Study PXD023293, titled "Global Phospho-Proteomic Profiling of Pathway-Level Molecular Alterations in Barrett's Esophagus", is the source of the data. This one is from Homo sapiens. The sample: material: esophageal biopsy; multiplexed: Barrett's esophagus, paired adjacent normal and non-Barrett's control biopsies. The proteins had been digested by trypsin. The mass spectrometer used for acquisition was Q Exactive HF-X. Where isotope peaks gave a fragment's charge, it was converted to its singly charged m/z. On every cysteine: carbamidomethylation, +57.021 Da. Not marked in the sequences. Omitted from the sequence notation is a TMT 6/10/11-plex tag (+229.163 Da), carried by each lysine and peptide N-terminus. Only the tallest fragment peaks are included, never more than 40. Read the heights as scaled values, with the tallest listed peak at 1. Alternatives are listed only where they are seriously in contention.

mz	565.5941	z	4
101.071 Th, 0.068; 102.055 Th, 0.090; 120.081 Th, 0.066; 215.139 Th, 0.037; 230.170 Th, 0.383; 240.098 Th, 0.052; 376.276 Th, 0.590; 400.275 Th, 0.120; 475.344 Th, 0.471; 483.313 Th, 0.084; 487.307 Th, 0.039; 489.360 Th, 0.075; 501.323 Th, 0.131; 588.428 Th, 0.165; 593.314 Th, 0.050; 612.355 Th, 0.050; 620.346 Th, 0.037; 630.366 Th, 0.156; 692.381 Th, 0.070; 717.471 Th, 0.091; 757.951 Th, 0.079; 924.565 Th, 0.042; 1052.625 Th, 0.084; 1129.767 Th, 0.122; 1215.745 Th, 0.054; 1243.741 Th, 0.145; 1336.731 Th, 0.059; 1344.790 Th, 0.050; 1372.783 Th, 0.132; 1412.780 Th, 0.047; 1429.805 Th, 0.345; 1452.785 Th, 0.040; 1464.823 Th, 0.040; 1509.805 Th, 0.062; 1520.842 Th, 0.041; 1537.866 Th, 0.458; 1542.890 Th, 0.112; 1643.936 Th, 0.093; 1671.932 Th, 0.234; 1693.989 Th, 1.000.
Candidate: GITEQQKEGLEIVK (confidence 99%)
Mods: only the fixed ones
Formula: C92[13C]12H178N21[15N]3O30
Bonds covered: 10 of 13
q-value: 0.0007
Precursor neutral mass: 2258.347 Da
Stretches of unproven order: G1-I2, Q5-K7
Matched peaks: {"imm(Q)": 101.071, "imm(E)": 102.055, "IT internal": 215.139, "cleaved tag": 230.170, "y1": 376.276, "b2": 400.275, "y2": 475.344, "b3-18": 483.313, "KE internal": 487.307, "b3": 501.323, "y3": 588.428, "b4-18": 612.355, "b4": 630.366, "y4": 717.471, "a7": 1215.745, "b7": 1243.741, "a8": 1344.790, "b8": 1372.783, "b9-17": 1412.780, "b9": 1429.805, "b10": 1542.890, "a11": 1643.936, "b11": 1671.932}